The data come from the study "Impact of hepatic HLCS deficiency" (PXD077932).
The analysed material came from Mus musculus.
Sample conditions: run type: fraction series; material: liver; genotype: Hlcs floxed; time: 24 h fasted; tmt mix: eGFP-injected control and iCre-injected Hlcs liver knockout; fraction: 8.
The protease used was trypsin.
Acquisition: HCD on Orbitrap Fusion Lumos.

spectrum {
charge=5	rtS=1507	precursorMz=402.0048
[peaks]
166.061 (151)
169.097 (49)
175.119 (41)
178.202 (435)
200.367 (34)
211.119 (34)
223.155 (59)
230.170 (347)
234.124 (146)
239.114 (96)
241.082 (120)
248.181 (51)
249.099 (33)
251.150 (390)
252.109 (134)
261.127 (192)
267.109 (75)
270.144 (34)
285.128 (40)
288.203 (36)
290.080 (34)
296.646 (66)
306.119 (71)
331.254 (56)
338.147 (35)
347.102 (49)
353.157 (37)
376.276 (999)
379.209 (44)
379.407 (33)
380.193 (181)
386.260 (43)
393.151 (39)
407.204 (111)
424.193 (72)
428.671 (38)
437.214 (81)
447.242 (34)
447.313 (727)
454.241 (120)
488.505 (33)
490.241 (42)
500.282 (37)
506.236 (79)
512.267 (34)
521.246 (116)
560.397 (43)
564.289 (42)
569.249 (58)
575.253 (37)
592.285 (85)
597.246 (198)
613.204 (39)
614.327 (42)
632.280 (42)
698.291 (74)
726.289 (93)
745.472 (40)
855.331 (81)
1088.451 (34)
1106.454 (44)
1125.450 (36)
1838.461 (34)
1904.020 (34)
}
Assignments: 376.28 [y1], 447.31 [y2], 560.40 [y3], 745.47 [y5], 251.15 [b2], 380.19 [b3], 437.21 [b4], 597.25 [b5], 726.29 [b6], 855.33 [b7], 1106.45 [b10-H2O], 223.16 [a2], 569.25 [a5], 698.29 [a6], 169.10 [int(PA)], 211.12 [int(TH-CO)], 239.11 [int(TH)], 249.10 [int(HE-H2O)], 252.11 [int(HN)], 267.11 [int(HE)], 270.14 [int(PAT)], 290.08 [int(C[Carbamidomethyl]E)], 347.10 [int(EGC[Carbamidomethyl])], 353.16 [int(THN)], 407.20 [int(PATH)], 424.19 [int(ATHN)], 521.25 [int(PATHN)], 592.29 [int(PATHNA)], 230.17 [whole tag]
Ranking: {"IHEGC[Carbamidomethyl]EEPATHNALAK[TMT6plex]": "99%"}
Precursor error: -0.7 ppm
Stretches of unproven order: I1-H2, P8-H11, N12-A13